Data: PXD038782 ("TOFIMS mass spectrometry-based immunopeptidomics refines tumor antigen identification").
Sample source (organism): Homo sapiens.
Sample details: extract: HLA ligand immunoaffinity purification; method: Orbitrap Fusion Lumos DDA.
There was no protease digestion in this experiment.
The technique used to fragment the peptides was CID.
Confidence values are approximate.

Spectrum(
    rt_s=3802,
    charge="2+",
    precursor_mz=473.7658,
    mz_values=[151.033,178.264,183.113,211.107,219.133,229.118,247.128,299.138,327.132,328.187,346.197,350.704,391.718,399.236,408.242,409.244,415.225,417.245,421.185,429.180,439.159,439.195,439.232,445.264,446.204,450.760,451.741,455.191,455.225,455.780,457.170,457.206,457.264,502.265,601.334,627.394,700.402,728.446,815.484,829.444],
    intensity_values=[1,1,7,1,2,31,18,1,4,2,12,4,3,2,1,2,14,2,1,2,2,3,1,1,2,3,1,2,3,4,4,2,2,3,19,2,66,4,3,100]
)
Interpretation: LPYQVVEV, almost certain, 99%
Modified residues: none
Elemental formula: C45H71N9O13
Intensity explained: 74%
Bonds covered: 4 of 7
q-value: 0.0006
Protein's organism: Homo sapiens
Observed mass: 945.517 Da
Stretches of unproven order: L1-Q4
Labelled peaks: y2 +EV 247.128, y3 +V 346.197, y4 +V 445.264, b4 502.265, b5 +V 601.334, b6 +V 700.402, b7 +E 829.444, y2-H2O 229.118, y3-H2O 328.187